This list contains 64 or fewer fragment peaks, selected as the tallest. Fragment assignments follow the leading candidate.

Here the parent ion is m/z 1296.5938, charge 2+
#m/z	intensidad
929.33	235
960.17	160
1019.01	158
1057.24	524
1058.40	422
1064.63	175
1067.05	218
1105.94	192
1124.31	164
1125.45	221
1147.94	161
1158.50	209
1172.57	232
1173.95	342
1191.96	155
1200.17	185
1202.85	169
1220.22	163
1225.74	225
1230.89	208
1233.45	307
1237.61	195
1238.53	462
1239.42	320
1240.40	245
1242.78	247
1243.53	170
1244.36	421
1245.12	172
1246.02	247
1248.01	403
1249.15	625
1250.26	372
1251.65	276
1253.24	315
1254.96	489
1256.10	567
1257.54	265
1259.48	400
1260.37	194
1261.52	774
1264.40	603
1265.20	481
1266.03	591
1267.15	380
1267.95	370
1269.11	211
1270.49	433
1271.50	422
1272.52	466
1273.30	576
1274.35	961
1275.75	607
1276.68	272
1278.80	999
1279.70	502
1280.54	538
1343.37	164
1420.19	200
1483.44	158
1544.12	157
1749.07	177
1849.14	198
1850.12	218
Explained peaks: 929.33 (y8) | 1172.57 (y11 +DGA) | 1125.45 (y20++)
Call: DNLTLWTSDMQDDGADEIKEAPK
Estimated confidence: fairly confident
Also possible: nothing close
Modified residues: none | Elemental formula: C109H170N28O43S | Calculated mass: 2591.1697 Da | Precursor error: +1.3 ppm | Intensity explained: 3%

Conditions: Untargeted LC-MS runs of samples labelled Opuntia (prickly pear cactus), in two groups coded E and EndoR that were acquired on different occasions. Proteins were subjected to digestion with trypsin. These are CID spectra. The fragment scans are low resolution (about ±0.5 m/z).